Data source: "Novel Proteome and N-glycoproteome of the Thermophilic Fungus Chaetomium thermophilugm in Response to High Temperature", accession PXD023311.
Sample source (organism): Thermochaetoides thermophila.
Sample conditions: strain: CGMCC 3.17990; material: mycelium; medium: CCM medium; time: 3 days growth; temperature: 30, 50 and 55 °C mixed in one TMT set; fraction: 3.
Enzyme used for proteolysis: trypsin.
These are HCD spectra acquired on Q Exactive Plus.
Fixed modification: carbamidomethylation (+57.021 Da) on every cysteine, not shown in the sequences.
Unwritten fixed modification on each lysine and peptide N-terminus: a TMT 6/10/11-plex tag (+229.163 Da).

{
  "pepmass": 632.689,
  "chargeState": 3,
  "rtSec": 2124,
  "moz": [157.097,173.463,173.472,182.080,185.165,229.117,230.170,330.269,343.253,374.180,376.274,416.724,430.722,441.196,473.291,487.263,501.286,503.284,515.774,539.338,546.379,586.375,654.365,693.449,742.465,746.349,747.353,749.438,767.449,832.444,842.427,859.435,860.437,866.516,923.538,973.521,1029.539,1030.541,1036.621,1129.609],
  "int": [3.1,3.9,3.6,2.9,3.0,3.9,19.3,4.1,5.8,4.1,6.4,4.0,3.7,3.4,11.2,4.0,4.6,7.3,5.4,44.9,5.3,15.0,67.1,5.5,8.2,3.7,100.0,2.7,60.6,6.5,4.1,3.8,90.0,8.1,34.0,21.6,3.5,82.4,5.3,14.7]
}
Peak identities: int. GV = 157.097, y(1) = 182.080, int. DI = 229.117, intact tag = 230.170, b(1) = 343.253, int. DK = 473.291, b(2) = 503.284, y(2) = 539.338, int. LDK = 586.375, y(3) = 654.365, b(4) = 747.353, y(4)-H2O = 749.438, y(4) = 767.449, a(5) = 832.444, b(5)-H2O = 842.427, b(5) = 860.437, y(5) = 866.516, y(6) = 923.538, b(6) = 973.521, b(7) = 1030.541, y(7) = 1036.621, b(8) = 1129.609
Proposed peptides:
1. ICEDILGVLDKY (prob. 0.99)
Modifications: only the fixed ones | Formula: C80[13C]8H144N16[15N]2O25S | Share of listed intensity explained: 88% | Bonds covered: 10 of 11 | Organism: Chaetomium thermophilum | Precursor neutral mass: 1895.045 Da | Cleavage: one end was not made by the enzyme | Residues the ladder does not order: E3-D4